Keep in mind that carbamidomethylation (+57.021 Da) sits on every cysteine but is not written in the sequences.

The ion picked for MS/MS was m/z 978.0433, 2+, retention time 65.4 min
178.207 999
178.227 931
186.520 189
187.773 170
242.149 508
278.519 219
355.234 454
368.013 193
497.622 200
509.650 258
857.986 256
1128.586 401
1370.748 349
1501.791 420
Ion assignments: b2 at 242.149 | b3 at 355.234 | y11 at 1501.791 | y9 at 1128.586 | y10 at 1370.748
Best match: LQLVMK(gg)SGK(gg)YVLGYK
Chance of being right: 30%
Could also be: LQLVMK(gg)SGKYVLGYK(gg), probability 10%; anything else, probability 60%
These differ only in where the modification sits.
Observed mass: 1954.072 Da

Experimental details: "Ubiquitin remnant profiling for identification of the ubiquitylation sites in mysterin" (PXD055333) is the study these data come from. Sample from Homo sapiens. Sample details: strain: HEK293T; material: cells; extract: K-ε-GG ubiquitin remnant peptide enrichment. Digestion enzyme: trypsin. Fragmentation was carried out by HCD, with Orbitrap Fusion Lumos as the instrument.